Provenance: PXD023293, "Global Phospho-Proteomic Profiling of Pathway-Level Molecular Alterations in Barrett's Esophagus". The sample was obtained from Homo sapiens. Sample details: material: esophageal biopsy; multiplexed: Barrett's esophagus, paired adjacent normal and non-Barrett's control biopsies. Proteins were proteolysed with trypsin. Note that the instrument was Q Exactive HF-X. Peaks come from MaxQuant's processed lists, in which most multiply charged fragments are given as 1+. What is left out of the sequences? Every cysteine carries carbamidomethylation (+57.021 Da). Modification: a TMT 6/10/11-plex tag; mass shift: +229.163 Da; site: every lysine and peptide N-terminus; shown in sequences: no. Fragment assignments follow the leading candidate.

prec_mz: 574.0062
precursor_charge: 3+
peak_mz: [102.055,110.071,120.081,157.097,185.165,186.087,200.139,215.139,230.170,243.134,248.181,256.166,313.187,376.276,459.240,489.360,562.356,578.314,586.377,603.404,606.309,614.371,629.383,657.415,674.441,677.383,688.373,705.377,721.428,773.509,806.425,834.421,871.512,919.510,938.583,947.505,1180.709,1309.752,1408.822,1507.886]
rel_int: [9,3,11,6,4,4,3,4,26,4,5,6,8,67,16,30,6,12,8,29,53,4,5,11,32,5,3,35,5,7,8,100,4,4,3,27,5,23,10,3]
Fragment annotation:
  376.276 y1
  489.360 y2
  603.404 y3
  674.441 y4
  773.509 y5
  459.240 b2
  606.309 b3
  705.377 b4
  834.421 b5
  947.505 b6
  586.377 y3-NH3
  657.415 y4-NH3
  578.314 a3
  677.383 a4
  806.425 a5
  919.510 a6
  186.087 internal-AN
  215.139 internal-EL-CO
  243.134 internal-EL
  102.055 imm. E
  120.081 imm. F
  230.170 tag ion
Likeliest peptide: DNFVELVANLK - firm, 99%
Mods: only the fixed ones
Matched intensity: 83%
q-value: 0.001
Source protein: Programmed cell death 6-interacting protein (PDCD6IP, Q8WUM4)
Protein's organism: Homo sapiens
Neutral mass: 1718.997 Da